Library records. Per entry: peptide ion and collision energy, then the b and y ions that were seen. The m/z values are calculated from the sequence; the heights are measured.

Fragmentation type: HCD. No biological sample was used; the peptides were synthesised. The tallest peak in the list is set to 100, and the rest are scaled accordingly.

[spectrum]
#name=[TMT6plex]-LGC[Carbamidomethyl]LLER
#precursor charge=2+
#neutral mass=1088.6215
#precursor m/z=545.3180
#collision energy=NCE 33
#Mass, Abund, Ion
175.119, 100, y1
304.162, 4, y2
343.254, 19, b1
400.276, 6, b2
417.246, 3, y3
530.330, 4, y4
560.306, 31, b3
673.390, 35, b4
690.360, 2, y5
747.382, 20, y6
786.474, 24, b5
915.517, 25, b6

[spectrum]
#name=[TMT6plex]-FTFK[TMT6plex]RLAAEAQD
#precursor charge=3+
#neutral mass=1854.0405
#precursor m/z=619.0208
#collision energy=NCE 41
#Mass, Abund, Ion
134.045, 63, y1
262.103, 22, y2
333.140, 6, y3
377.239, 45, b1
478.286, 39, b2
491.810, 39, b4^2
569.860, 18, b5^2
625.355, 9, b3
626.403, 7, b6^2
661.921, 22, b7^2
697.440, 27, b8^2
761.961, 100, b9^2
797.479, 16, b10^2

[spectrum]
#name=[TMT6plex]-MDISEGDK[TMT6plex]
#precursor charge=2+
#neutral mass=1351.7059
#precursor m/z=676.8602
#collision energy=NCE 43
#Mass, Abund, Ion
361.211, 20, b1
376.276, 58, y1
476.238, 100, b2
491.303, 5, y2
548.324, 17, y3
589.322, 13, b3
676.354, 10, b4
677.367, 18, y4
764.399, 12, y5
805.396, 7, b5
862.418, 3, b6
877.483, 7, y6
977.445, 9, b7
992.510, 4, y7

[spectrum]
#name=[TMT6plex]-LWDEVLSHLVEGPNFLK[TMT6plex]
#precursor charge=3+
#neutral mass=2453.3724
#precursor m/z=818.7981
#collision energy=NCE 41
#Mass, Abund, Ion
343.254, 32, b1
376.276, 62, y1
489.360, 37, y2
529.334, 11, b2
605.327, 13, b8^2
636.428, 27, y3
644.361, 54, b3
661.869, 5, b9^2
750.471, 10, y4
773.403, 100, b4
847.524, 21, y5
872.472, 87, b5
904.545, 32, y6
985.556, 53, b6
1033.588, 18, y7
1056.570, 12, y16^2
1072.588, 63, b7
1132.656, 12, y8
1245.740, 5, y9

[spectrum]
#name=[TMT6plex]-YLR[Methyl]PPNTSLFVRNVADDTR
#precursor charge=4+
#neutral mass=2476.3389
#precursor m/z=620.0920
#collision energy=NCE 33
#Mass, Abund, Ion
175.119, 6, y1
276.167, 86, y2
338.721, 2, b3^2
391.194, 5, y3
393.234, 8, b1
492.795, 2, b6^2
506.318, 8, b2
543.319, 4, b7^2
563.333, 3, b12^3
577.258, 2, y5
586.835, 3, b8^2
601.311, 1, y16^3
643.377, 2, b9^2
653.349, 2, y11^2
658.049, 3, b15^3
676.434, 2, b3
695.711, 3, y18^3
696.391, 10, b16^3
696.865, 4, y12^2
716.911, 2, b10^2
734.734, 100, b17^3
747.389, 6, y13^2
766.445, 1, b11^2
768.416, 2, b18^3
790.369, 2, y7
852.937, 4, y15^2
901.463, 5, y16^2

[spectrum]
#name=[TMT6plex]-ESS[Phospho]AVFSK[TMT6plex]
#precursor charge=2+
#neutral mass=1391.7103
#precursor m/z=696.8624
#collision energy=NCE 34
#Mass, Abund, Ion
359.213, 100, b1
376.276, 81, y1
446.245, 39, b2
463.308, 65, y2
610.376, 89, y3
709.445, 27, y4
780.482, 37, y5
783.349, 12, b5